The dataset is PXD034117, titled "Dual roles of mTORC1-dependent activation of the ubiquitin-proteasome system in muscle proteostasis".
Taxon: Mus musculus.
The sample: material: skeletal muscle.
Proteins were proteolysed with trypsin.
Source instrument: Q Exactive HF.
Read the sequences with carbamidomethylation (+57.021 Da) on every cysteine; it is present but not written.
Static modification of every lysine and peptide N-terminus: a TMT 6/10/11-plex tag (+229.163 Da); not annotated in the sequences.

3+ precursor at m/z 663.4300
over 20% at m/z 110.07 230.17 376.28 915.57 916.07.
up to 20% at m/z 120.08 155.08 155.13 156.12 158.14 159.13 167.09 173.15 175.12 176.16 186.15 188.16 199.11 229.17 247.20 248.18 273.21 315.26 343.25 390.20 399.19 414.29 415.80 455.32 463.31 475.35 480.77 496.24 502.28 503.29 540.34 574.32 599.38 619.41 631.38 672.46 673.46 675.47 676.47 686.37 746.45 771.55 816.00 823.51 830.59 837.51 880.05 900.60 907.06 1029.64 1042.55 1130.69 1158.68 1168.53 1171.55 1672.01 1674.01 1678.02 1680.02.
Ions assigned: y1 +K 376.28 | y3 +PK 830.59 | y3^2 415.80 | y8^2 823.51 | b1 +L 343.25 | b2 +A 414.29 | b3 +K 771.55 | b4 +E 900.60 | b5 +E 1029.64 | b6 +E 1158.68 | a1 315.26 | a6 1130.69 | tag ion 230.17
Leading candidate: LAKEEEPKK (prob. 0.90)
Mods: only the fixed ones; Precursor mass error: +9.7 ppm; Protein: MICOS complex subunit Mic27 (Apool, Q78IK4); Order taken from the database: P7-K8